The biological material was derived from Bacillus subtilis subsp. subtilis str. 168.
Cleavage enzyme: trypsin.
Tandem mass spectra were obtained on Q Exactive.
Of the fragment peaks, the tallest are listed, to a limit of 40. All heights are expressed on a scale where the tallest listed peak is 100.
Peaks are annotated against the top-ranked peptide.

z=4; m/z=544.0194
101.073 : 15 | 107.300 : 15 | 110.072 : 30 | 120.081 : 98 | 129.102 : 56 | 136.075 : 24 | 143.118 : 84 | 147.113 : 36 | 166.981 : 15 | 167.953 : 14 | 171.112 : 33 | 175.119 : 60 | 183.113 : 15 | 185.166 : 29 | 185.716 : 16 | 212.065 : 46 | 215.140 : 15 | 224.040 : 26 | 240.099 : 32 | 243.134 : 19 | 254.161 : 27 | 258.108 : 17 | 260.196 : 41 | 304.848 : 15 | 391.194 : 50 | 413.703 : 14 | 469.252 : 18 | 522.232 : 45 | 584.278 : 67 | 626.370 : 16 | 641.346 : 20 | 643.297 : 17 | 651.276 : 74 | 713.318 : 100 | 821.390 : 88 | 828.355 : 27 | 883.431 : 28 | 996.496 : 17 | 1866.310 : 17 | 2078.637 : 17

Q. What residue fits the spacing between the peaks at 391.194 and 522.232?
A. For a gap of 131.038, the match is methionine (M), with residue mass 131.040.

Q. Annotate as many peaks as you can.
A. internal LG-CO (143.12) | internal LG (171.11) | y1 (175.12) | internal EL-CO (215.14) | internal EQ-H2O (240.10) | internal EL (243.13) | b2 (254.16) | internal EQ (258.11) | y3 (391.19) | b7(2+) (413.70) | b4 (469.25) | y4 (522.23) | b5 (584.28) | y5 (651.28) | b6 (713.32) | y7 (821.39) | b8 (883.43) | b9 (996.50)

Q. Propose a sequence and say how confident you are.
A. RPNTDELGLEQVGIEMTDR, 0.99